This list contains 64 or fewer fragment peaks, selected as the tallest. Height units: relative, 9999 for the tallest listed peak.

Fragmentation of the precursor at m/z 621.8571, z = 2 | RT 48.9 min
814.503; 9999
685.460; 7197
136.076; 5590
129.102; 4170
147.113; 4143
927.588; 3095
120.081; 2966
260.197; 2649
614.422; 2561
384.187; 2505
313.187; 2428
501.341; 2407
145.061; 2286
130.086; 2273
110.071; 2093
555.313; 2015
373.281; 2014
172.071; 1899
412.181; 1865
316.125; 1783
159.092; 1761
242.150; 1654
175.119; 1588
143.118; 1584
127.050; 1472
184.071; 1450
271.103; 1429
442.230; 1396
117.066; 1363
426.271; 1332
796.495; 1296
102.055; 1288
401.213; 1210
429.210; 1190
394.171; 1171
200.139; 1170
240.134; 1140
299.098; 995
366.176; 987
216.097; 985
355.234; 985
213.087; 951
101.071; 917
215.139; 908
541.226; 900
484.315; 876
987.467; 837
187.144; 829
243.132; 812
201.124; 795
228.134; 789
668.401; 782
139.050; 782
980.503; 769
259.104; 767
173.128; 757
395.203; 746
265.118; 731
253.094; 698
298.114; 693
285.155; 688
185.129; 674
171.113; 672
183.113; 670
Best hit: none found
Neutral mass: 1241.700 Da

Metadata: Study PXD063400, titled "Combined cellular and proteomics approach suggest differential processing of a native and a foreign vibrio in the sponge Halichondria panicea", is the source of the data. Sponge cells dissociated in Ca/Mg-free seawater with EDTA, lysed in urea/Triton buffer, SP3 clean-up, reduction/alkylation, trypsin/Lys-C digestion, C18 tip desalting; label-free LC-MS/MS on Q Exactive Plus, data-dependent acquisition. Sample conditions: organism: Halichondria panicea; material: dissociated sponge cells. The proteins were cleaved with trypsin. The instrument was Q Exactive Plus, and the fragmentation method was HCD.